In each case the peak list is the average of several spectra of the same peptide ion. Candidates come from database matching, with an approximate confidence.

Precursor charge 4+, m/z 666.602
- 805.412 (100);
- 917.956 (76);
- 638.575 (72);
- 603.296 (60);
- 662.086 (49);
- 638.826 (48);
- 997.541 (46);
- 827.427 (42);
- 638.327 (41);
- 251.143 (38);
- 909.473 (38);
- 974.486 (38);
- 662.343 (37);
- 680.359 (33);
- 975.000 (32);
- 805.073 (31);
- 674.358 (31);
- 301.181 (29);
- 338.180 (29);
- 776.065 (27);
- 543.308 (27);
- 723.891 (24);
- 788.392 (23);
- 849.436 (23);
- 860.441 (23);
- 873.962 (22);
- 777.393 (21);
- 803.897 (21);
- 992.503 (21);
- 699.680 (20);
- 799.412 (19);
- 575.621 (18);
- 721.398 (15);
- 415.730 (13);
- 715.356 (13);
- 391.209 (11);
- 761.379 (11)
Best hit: LHSAGHLLDIC(cam)VHNVGLFHLEPGK
How sure: high
Modified residues: carbamidomethylation on C11
Cleavages seen: 15 of 23
Stretches of unproven order: A4-H6, H13-V15, G16-L17, L20-E21, P22-K24
Peaks accounted for: b2 251.143, y3 301.181, b3 338.180, b4-H2O 391.209, y5 543.308, b6 603.296, y23++++ 638.327, y23++++ isotope 638.575, y23++++ 2nd isotope 638.826, parent-H2O++++ 662.086, parent-NH3++++ 662.343, y12++ 674.358, y6 680.359, y13-NH3++ 715.356, y13++ 723.891, y21+++ 776.065, b21+++ 788.392, y14++ 803.897, y22+++ 805.073, y7 827.427, y15++ 860.441, y16++ 917.956, y17++ 974.486, y17++ isotope 975.000, b18++ 992.503, y9 997.541

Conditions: The sample under study is from Zea mays. Note that fragmentation was by CID.